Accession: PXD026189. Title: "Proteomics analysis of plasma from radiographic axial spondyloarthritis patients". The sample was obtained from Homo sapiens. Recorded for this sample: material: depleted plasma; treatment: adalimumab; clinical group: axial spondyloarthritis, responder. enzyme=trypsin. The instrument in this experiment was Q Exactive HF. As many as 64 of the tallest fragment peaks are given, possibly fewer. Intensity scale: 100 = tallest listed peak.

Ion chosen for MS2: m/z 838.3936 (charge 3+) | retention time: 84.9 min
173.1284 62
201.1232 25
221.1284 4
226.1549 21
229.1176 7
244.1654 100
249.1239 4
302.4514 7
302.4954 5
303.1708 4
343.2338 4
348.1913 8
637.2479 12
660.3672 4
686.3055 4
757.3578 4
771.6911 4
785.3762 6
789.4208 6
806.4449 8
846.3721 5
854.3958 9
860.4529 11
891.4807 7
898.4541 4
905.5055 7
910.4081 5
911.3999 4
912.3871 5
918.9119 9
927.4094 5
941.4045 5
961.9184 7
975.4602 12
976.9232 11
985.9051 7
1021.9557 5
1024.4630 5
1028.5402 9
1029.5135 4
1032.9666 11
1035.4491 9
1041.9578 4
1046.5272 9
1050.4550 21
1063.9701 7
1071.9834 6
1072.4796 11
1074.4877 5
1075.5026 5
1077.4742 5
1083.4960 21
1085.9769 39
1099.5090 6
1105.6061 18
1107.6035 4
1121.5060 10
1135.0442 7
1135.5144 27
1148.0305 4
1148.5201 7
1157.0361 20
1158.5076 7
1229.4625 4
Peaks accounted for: y2 +PK = 244.1654; y3 +V = 343.2338; y8 = 891.4807; y9 +H = 1028.5402; y15(2+) = 854.3958; y16(2+) +E = 918.9119; y17(2+) +L = 975.4602; y18(2+) +D = 1032.9666; y19(2+) +T = 1083.4960; y20(2+) +F = 1157.0361; y20(3+) = 771.6911; b2 +SL = 201.1232; b3 +F = 348.1913; b16(2+) = 941.4045; b17(2+) +A = 976.9232; b18(2+) +F = 1050.4550; b19(2+) +A = 1085.9769; b20(2+) +V = 1135.5144; y2-18 = 226.1549; y16-17(2+) = 910.4081; y18-17(2+) = 1024.4630; y19-18(2+) = 1074.4877; y20-18(2+) = 1148.0305; y20-17(2+) = 1148.5201; a2 = 173.1284; int FT-28 = 221.1284; int DL = 229.1176; int FT = 249.1239
Best candidate: SLFTDLEAENDVLHC(cam)VAFAVPK + a calcium ion in place of two protons (+37.947 Da) (site open)
Certainty: high
Close rivals: none
Protein match: Alpha-2-macroglobulin (A2M, P01023) | Position in protein: 72-93 | Protein's organism: Homo sapiens | Measured neutral mass: 2512.159 Da